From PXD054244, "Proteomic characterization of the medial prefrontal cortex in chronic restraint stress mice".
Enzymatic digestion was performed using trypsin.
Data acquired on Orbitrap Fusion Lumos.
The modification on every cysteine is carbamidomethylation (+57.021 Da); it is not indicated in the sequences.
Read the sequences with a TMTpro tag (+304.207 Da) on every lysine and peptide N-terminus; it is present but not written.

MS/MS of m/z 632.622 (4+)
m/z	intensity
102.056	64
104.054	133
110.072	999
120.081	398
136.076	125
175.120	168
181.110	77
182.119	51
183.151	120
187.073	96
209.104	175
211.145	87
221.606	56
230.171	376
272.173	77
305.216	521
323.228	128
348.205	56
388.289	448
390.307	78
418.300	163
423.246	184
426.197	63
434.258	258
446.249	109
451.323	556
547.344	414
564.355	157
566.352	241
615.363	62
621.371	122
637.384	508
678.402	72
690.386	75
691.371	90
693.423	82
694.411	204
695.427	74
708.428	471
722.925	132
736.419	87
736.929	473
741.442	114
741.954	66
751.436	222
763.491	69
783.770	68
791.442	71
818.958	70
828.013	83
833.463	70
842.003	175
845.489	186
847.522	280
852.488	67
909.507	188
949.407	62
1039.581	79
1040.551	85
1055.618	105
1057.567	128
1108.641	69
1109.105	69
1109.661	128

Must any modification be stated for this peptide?
No, none.

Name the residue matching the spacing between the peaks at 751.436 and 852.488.
Measured gap 101.052 versus residue mass 101.048: a match to threonine (T).

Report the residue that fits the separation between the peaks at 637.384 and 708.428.
The peaks are 71.044 apart, matching alanine (A) with residue mass 71.037.

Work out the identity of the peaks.
451.323	y1 +K
566.352	y2 +D
637.384	y3 +A
708.428	y4 +A
845.489	y5 +H
423.246	y5++
1055.618	y7 +PI
434.258	b1 +E
547.344	b2 +L
694.411	b3 +F
751.436	b4 +G
852.488	b5 +T
909.507	b6 +G
1040.551	b7 +M
736.929	b8++ +K
842.003	b10++ +PI
181.110	int HA-CO
183.151	int PI-CO
187.073	int AD
209.104	int HA
211.145	int PI
348.205	int PIH
564.355	int MK
102.056	immonium E
104.054	immonium M
110.072	immonium H
120.081	immonium F
305.216	whole tag

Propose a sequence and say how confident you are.
ELFGTGMKPIHAADK
Confidence: 0.99

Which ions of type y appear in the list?
y1, y2, y3, y4, y5 and y7.

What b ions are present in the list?
b1, b2, b3, b4, b5, b6, b7, b8 and b10.

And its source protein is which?
CCR4-NOT transcription complex subunit 6-like (Cnot6l, Q8VEG6), residues 337 to 351.